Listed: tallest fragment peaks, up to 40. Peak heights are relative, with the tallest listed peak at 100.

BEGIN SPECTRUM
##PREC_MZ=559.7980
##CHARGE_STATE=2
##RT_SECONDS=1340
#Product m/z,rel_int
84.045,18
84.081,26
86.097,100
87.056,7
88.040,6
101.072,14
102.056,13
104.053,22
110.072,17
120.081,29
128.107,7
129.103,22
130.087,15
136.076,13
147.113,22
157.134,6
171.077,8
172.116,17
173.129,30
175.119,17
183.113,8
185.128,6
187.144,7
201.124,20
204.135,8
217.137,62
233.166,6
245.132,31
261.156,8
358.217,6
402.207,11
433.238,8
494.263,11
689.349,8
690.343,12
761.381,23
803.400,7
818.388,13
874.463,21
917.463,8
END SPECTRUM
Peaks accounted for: y_1 +K at 147.11 | y_2 +G at 204.14 | y_4 +TQ at 433.24 | y_6 +EQ at 690.34 | y_7 +A at 761.38 | y_8 +L at 874.46 | b_2 +ML at 245.13 | b_3 +L at 358.22 | y_1-H2O at 129.10 | y_1-NH3 at 130.09 | a_2 at 217.14 | internal LA-CO at 157.13 | internal LA at 185.13 | imm. E-H2O at 84.05 | imm. K-NH3 at 84.08 | imm. L/I at 86.10 | imm. Q at 101.07 | imm. E at 102.06 | imm. M at 104.05
Assignment: MLLAEQTQGK, 0.99
Modifications: none
Calculated monoisotopic mass: 1117.5801 Da
Bond coverage: 6 of 9
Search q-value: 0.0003
Neutral mass: 1117.581 Da
Stretches of unproven order: M1-L2, E5-Q6, T7-Q8

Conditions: Proteins were proteolysed with trypsin. The fragments were produced by HCD.